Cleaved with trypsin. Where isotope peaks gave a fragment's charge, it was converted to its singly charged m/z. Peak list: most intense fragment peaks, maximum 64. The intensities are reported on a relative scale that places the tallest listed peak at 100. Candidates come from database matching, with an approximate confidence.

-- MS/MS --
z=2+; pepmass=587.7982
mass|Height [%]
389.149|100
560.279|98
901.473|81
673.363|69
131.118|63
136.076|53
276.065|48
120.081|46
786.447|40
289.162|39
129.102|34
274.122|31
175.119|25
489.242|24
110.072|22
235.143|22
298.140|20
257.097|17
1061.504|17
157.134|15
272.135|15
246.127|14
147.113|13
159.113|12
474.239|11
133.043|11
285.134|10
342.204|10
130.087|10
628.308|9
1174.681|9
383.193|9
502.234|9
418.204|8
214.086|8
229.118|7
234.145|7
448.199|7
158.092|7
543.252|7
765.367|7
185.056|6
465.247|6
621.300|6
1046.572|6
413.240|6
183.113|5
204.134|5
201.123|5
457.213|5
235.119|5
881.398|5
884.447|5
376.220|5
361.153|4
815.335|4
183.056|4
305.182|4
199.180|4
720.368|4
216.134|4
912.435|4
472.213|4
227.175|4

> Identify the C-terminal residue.
Arginine (R)

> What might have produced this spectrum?
LC[+57.0215]DLIAAENR, probability 99%

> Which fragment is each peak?
133.04 = immonium C(cam); 158.09 = y(1)-NH3; 175.12 = y(1); 199.18 = LI-CO internal; 201.12 = DL-CO internal; 227.18 = LI internal; 229.12 = DL internal; 246.13 = a(2); 272.14 = y(2)-NH3; 274.12 = b(2); 276.07 = C[+57.0215]D internal; 289.16 = y(2); 342.20 = DLI internal; 361.15 = a(3); 389.15 = b(3); 413.24 = DLIA internal; 418.20 = y(3); 472.21 = y(4)-NH3; 474.24 = a(4); 489.24 = y(4); 502.23 = b(4); 543.25 = y(5)-NH3; 560.28 = y(5); 673.36 = y(6); 786.45 = y(7); 884.45 = y(8)-NH3; 901.47 = y(8); 1061.50 = y(9)